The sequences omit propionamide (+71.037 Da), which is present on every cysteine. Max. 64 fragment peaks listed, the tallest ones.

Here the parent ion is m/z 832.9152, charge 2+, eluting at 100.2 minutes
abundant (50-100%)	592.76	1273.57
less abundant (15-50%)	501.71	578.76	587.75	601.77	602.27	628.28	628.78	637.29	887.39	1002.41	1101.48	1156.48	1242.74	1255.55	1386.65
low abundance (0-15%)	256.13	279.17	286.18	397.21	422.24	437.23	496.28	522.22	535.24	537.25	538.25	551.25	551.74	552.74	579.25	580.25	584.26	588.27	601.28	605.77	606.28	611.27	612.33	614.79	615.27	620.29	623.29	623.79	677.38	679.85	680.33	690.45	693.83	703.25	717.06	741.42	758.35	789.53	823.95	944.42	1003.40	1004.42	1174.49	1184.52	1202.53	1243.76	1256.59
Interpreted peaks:
- y2, 279.17
- internal TAI, 286.18
- b3, 437.23
- b7++, 501.71
- b8++, 551.25
- b9-H2O++, 592.76
- b9++, 601.77
- b4, 611.27
- b10-H2O++, 628.28
- b10-H2O++ M+1, 628.78
- b10++, 637.29
- b11++, 693.83
- b5, 758.35
- b6, 887.39
- b7, 1002.41
- b8, 1101.48
- b9-H2O, 1184.52
- b9, 1202.53
- b10-H2O, 1255.55
- b10, 1273.57
- b11, 1386.65
Peptide call: WIHCFEDVTAIIF [99%]
PTMs: only the fixed ones
Matched intensity: 58%
Protein match: Guanine nucleotide-binding protein G(o) subunit alpha (GNAO1, P09471)
Protein's organism: Homo sapiens
Measured neutral mass: 1663.816 Da
Stretches of unproven order: W1-H3, I12-F13

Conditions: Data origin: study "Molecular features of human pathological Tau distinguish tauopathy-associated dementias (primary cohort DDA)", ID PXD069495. Taxon: Homo sapiens. Conditions of this sample: material: cerebral cortex; clinical group: chronic traumatic encephalopathy; extract: sarkosyl-insoluble fraction. Cleavage enzyme: trypsin. Instrument | timsTOF Pro.